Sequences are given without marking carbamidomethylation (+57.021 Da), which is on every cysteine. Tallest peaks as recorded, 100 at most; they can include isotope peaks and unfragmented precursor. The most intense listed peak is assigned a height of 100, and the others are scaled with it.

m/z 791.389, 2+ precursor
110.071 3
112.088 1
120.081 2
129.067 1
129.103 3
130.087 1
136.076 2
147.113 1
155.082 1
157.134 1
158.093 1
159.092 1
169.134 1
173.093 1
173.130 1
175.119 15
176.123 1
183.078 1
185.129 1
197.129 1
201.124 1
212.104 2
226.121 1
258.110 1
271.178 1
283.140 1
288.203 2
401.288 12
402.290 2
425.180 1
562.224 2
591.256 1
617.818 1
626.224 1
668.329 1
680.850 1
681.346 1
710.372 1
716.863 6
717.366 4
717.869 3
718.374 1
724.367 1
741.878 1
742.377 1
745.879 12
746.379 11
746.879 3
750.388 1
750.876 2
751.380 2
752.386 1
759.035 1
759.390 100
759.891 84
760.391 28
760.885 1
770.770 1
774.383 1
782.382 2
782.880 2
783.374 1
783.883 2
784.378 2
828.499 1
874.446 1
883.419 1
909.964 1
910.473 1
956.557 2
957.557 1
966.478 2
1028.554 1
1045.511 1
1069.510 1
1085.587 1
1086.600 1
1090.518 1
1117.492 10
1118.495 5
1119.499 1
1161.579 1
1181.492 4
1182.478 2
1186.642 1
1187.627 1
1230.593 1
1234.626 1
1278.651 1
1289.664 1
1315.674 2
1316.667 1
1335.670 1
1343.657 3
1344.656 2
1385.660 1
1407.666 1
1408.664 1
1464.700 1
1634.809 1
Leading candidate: M(ox)QQAEQALQDILR, carrying a sodium ion in place of a proton (+21.982 Da) at an undetermined site, 0.40
Neutral mass: 1580.763 Da
Fragment matches: y1 +R (175.119), y2 +L (288.203), y3 +I (401.288), y7 (828.499), y8 +Q (956.557), b5 (626.224), b10 (1181.492), b12 +IL (1407.666), y1-17 (158.093), y2-17 (271.178), b2-64 (212.104), b5-64 (562.224), b10-64 (1117.492), b12-64 (1343.657), prec-64(2+) (759.390), prec-18(2+) (782.382), Imm-R-17 (112.088), y1 M+1 (176.123), y3 M+1 (402.290), prec-64(2+) M+1 (759.891), prec-64(2+) M+2 (760.391), prec-18(2+) M+1 (782.880), prec-18(2+) M+2 (783.374), prec-18(2+) M+3 (783.883), y8 M+1 (957.557), b10-64 M+1 (1118.495), b10-64 M+2 (1119.499), b12-64 M+1 (1344.656), b12 M+1 (1408.664)

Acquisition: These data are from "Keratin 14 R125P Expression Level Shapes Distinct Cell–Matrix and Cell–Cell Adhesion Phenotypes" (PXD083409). organism=Homo sapiens. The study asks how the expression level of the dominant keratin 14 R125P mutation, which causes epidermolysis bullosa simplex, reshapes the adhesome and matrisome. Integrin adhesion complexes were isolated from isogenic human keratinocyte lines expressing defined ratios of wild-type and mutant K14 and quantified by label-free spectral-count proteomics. Protease: trypsin. What were the spectra measured on? Q Exactive HF.